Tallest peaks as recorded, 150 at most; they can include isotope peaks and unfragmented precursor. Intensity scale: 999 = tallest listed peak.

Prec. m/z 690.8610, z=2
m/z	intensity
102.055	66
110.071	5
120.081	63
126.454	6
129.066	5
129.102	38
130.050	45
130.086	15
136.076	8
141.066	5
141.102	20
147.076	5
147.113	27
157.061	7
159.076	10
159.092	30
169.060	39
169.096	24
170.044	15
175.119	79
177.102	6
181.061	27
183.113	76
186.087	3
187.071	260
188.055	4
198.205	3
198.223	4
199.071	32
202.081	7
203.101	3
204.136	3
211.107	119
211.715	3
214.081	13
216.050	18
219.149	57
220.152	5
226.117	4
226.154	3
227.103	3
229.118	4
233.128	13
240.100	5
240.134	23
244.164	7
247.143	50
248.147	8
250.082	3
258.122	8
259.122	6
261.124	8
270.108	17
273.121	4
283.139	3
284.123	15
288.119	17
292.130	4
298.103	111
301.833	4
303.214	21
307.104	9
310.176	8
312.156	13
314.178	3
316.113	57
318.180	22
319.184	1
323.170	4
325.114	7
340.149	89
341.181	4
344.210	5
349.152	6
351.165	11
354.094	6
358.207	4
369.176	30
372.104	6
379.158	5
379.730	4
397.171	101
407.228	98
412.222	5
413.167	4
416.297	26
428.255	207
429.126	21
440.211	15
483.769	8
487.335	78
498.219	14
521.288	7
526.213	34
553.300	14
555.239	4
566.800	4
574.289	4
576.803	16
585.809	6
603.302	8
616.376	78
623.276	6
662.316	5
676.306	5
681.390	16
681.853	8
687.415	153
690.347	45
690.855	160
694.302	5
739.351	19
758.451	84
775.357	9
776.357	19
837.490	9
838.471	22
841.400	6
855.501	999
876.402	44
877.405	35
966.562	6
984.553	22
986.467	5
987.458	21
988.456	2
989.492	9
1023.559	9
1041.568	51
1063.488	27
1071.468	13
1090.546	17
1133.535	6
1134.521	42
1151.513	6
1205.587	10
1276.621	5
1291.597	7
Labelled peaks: 175.119 is y1 +R, 303.214 is y2 +K, 416.297 is y3 +L, 487.335 is y4 +A, 616.376 is y5 +E, 687.415 is y6 +A, 344.210 is y6++, 758.451 is y7 +A, 379.730 is y7++, 855.501 is y8 +P, 428.255 is y8++, 984.553 is y9 +E, 1041.568 is y10 +G, 521.288 is y10++, 585.809 is y11++ +E, 211.107 is b2 +[-17.0265]-QV, 340.149 is b3 +E, 397.171 is b4 +G, 526.213 is b5 +E, 694.302 is b7 +PA, 837.490 is y8-H2O, 838.471 is y8-NH3, 483.769 is y9-H2O++, 1023.559 is y10-H2O, 576.803 is y11-H2O++, 379.158 is b4-H2O, 183.113 is a2, 312.156 is a3, 369.176 is a4, 498.219 is a5, 681.853 is prec-H2O++, 690.855 is prec++, 141.102 is int. PA-CO, 159.076 is int. EG-CO, 169.060 is int. EG-H2O, 169.096 is int. PA, 187.071 is int. EG, 227.103 is int. EP, 229.118 is int. VE, 240.134 is int. PAA, 284.123 is int. GEP, 298.103 is int. EGE-H2O, 316.113 is int. EGE, 413.167 is int. EGEP, 440.211 is int. PAAEA, 553.300 is int. PAAEAL, 102.055 is immonium E
Match: [-17.0265]-QVEGEPAAEALKR, 99%
Precursor mass error: +2.1 ppm
Share of listed intensity explained: 72%
Cleavages seen: 11 of 12
From protein: Uncharacterized protein (SMACR_04977, A0A8S8ZDE1)
Order not shown by the fragments: Q1-V2
Apparently also in the isolation window: VFAWTNSSENPK, charge 2, m/z 690.33; its peaks: 147.113 is y1, 244.164 is y2, 247.143 is b2, 318.180 is b3, 358.207 is y3, 775.357 is y7, 876.402 is y8

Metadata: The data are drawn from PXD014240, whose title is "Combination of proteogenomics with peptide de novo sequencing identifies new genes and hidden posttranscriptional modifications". The sample originates from Sordaria macrospora. Conditions of this sample: strain: R19027 (wild type); genotype: wild type; genome: PRJNA391581; material: mycelium; time: 7 days; medium: BMM liquid medium; method: trypsin digestion, pH 8. The enzyme used for digestion was trypsin.